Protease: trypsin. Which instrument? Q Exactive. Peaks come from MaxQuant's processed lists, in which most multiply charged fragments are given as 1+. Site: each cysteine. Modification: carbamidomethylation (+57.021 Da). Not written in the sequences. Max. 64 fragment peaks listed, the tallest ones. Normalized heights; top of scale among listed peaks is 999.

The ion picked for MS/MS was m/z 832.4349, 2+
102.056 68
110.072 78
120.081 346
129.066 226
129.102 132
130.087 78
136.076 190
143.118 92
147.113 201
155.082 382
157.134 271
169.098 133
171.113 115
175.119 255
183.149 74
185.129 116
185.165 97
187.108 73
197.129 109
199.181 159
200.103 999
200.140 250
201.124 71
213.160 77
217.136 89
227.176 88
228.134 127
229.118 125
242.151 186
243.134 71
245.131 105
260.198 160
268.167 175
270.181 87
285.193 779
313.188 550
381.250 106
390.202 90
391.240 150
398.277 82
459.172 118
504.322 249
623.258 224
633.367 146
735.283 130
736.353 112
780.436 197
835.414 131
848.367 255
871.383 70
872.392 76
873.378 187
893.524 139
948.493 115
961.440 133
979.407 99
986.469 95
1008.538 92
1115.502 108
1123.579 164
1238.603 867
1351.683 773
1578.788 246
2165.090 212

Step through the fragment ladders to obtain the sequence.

The precursor sits at m/z 832.4349 with charge 2+, so the neutral mass is 1662.855 Da.

From the C-terminus, the y series, with water plus one proton (19.018) as its origin:
y1 147.113: +128.095 = K
y2 260.198: +113.085 = L/I
y3 391.240: +131.042 = M
y4 504.322: +113.082 = L/I
y5 633.367: +129.045 = E
y6 780.436: +147.069 = F
y7 893.524: +113.088 = L/I
y8 1008.538: +115.014 = D
y9 1123.579: +115.041 = D
y10 1238.603: +115.024 = D
y11 1351.683: +113.080 = L/I
From: last y ion; to: whole peptide (MH+); difference: 312.18 = a gap, not read here

b series | from N-terminus | start H+ (1.007):
b? 129.066: +128.059 = possibly Q, or A + G (order not shown)
b? 200.103: +71.037 = A
b? 313.188: +113.085 = L/I

These steps get as far as <gap 128.059>ALLDDDLFELMLK, leaving the gaps open. L stands for leucine or isoleucine, which have the same mass.

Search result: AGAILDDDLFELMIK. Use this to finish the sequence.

128.059 Da is AG, whose residues add up to 128.059.
Calculated mass 1662.854 Da; observed 1662.855 Da.

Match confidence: very strong
Peak assignments: immonium E 102.06; immonium F 120.08; b(2) 129.07; y(1)-H2O 129.10; y(1)-NH3 130.09; y(1) 147.11; internal AI-CO 157.13; internal AI 185.13; internal IL-CO 199.18; b(3) 200.10; internal LD-CO 201.12; internal LM-CO 217.14; internal IL 227.18; internal LD 229.12; internal GAI 242.15; internal EL 243.13; internal LM 245.13; y(2) 260.20; a(4) 285.19; b(4) 313.19; internal LFE 390.20; y(3) 391.24; internal LDDD 459.17; y(4) 504.32; y(5) 633.37; y(6) 780.44; y(7) 893.52; y(8) 1008.54; y(9) 1123.58; y(10) 1238.60; y(11) 1351.68